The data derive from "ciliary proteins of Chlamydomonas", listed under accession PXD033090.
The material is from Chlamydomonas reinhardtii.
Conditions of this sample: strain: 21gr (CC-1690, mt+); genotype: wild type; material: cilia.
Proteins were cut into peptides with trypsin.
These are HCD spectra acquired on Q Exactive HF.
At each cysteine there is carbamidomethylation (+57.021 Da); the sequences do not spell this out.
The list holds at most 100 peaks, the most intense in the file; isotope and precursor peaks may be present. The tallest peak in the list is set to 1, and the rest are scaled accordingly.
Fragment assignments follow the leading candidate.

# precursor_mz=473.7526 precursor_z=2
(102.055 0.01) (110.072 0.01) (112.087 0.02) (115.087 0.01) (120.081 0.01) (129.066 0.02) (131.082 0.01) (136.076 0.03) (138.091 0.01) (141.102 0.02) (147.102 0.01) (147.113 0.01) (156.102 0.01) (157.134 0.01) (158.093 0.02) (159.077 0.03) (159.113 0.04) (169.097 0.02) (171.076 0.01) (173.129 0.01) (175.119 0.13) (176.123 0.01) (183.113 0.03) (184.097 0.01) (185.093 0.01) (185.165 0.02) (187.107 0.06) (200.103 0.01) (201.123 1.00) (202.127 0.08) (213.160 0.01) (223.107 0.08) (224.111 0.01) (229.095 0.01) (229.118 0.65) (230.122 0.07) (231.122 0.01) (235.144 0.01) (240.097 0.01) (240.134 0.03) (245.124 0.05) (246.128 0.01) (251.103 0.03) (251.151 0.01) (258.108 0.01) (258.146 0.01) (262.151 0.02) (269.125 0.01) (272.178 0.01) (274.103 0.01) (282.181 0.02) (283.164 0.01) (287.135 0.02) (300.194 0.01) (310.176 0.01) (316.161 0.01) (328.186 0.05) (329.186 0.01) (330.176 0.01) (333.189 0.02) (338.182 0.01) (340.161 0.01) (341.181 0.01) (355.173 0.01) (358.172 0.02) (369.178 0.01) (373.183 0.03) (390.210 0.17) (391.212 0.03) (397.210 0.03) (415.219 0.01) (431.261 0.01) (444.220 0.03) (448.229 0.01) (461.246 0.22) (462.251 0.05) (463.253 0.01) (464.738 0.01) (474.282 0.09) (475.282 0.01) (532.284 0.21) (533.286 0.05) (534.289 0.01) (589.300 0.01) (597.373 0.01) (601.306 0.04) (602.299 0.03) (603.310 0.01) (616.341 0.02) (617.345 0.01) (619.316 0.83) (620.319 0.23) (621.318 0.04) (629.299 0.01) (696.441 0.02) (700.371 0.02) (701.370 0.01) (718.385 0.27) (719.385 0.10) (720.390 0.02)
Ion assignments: [(175.119, "y1"), (262.151, "y2"), (390.210, "y3"), (461.246, "y4"), (532.284, "y5"), (415.219, "b4"), (158.093, "y1-NH3"), (245.124, "y2-NH3"), (373.183, "y3-NH3"), (444.220, "y4-NH3"), (397.210, "b4-H2O"), (102.055, "immonium E"), (112.087, "immonium R-NH3"), (176.123, "y1 iso1"), (246.128, "y2-NH3 iso1"), (391.212, "y3 iso1"), (462.251, "y4 iso1"), (463.253, "y4 iso2"), (533.286, "y5 iso1"), (534.289, "y5 iso2")]
Sequence: TELAAAQSR, near certain, 99%
Mods: none | Theoretical neutral mass: 945.4880 Da | Error: +2.8 ppm | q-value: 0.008 | Residues whose order the peaks leave open: T1-A4